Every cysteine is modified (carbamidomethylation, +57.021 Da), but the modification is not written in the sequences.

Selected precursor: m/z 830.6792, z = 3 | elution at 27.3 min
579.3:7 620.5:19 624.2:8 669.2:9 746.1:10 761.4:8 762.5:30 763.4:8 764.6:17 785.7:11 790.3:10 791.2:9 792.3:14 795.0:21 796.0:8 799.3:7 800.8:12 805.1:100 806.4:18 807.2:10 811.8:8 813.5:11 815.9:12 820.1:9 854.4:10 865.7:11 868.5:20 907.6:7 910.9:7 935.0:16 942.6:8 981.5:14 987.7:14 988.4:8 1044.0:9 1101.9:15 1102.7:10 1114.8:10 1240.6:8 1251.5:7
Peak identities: y6 (669.2) | y8 (942.6) | y14++ (785.7) | y15++ (865.7) | y17++ (987.7) | y18++ (1044.0) | y19++ (1101.9) | b6 (761.4) | b10 (1251.5) | y11++ or y16+++ (620.5)
Hits: {"CQDIDECSQDPSLCLPHGACK": "90%"}
Theoretical neutral mass: 2489.0080 Da | Matched intensity: 20% | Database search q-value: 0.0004 | Taxon: Homo sapiens | Precursor neutral mass: 2489.016 Da | Stretches of unproven order: C1-Q2, D5-E6, S8-D10, P11-L13, C14-L15, P16-K21

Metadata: Organism(s): Homo sapiens. The study compares the proteome of epiretinal membranes from patients with idiopathic epiretinal membrane against the inner limiting membrane from patients with idiopathic macular hole, using label-free nLC-MS/MS. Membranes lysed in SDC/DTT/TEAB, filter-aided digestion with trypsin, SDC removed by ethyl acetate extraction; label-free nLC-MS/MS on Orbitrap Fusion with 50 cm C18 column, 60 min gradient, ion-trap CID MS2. Sample conditions: material: epiretinal membrane; clinical group: idiopathic epiretinal membrane. Proteolysis: trypsin. The instrument in this experiment was Orbitrap Fusion; ions were fragmented by CID. The fragment scans are low resolution (about ±0.5 m/z).